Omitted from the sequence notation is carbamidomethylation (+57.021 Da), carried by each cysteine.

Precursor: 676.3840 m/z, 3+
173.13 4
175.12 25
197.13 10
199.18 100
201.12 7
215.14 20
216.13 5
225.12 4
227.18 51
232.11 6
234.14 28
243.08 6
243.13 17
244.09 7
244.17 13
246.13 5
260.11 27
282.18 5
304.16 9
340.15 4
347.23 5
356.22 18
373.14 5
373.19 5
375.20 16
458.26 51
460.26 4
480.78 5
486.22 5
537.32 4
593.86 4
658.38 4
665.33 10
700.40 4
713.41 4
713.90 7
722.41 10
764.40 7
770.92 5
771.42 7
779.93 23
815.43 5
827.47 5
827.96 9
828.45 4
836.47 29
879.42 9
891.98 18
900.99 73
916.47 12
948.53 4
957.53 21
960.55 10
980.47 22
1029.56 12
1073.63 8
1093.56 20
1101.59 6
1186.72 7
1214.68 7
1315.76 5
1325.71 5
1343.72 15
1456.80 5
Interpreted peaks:
a2 199.18
y15++ 900.99
b2 227.18
y4-H2O 458.26
y14++ 836.47
y2 234.14
y13++ 779.93
y16++ 957.53
internal LE-CO 215.14
y15-H2O++ 891.98
b3 356.22
internal LE 243.13
y8 960.55
y12++ 722.41
y9 1073.63
internal DQ 244.09
y12-NH3++ 713.90
internal LS 201.12
y10 1186.72
y13-H2O++ isotope 771.42
y7-NH3 815.43
internal ELDQ 486.22
y8++ 480.78
y3 347.23
y2-H2O 216.13
y11 1315.76
y13-H2O++ 770.92
y14-H2O++ 827.47
internal DQE 373.14
y9++ 537.32
y12-H2O++ 713.41
y10++ 593.86
y11++ 658.38
internal LS-CO 173.13
y16-H2O++ 948.53
internal LE-H2O 225.12
Peptide: ILELDQELIKAERELSK - near certain
Elemental formula: C89H155N23O30; Precursor error: -0.4 ppm; Intensity explained: 68%; Cleavages seen: 11 of 16; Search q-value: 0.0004; Source protein: DNA repair protein RAD50 (RAD50, Q92878); Measured neutral mass: 2026.130 Da

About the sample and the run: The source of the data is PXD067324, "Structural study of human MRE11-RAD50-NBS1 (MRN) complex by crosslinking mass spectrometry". Organism of origin: Homo sapiens. Crosslinking mass spectrometry of purified recombinant human MRE11-RAD50-NBS1 (MRN) complex bound to DNA in the presence of ATM, to support cryo-EM structural models of DNA end sensing. One crosslinked gel sample was injected twice with two stepped collision energy settings. Experimental condition: material: purified recombinant MRN complex with ATM and DNA; strain: Expi293F (expression host); treatment: BS3 crosslinking with 80 bp dsDNA, ATP and ATM; extract: in-gel trypsin digest. Proteolysis: trypsin. For these measurements the instrument was Orbitrap Exploris 480. Charge deconvolution was applied to those fragments whose charge was readable.